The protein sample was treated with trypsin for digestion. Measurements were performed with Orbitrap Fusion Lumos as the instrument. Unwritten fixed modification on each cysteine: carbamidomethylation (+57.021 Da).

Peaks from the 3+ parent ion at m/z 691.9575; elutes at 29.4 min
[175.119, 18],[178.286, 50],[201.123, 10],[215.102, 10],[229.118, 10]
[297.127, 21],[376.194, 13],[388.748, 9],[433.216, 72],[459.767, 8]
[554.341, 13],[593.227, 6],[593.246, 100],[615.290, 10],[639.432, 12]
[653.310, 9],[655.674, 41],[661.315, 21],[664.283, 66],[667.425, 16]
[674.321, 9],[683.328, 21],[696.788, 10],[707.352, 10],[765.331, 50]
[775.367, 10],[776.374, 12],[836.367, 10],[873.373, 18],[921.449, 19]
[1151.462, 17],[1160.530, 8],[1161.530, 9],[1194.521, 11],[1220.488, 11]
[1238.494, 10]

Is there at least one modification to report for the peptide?
None.

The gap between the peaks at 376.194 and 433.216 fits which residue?
The step is 57.022; glycine (G) has residue mass 57.021 and matches it.

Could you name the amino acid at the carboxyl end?
The residue is arginine (R).

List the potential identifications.
LDNYHTEYDSATACGGSGR (prob. 0.99)

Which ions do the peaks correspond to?
593.246,y6
433.216,y5
664.283,y7
765.331,y8
297.127,y6 2+
175.119,y1
873.373,b7
1151.462,b9
376.194,y4
1220.488,b10-H2O
836.367,y9
696.788,b12-H2O 2+
229.118,b2
1238.494,b10
201.123,a2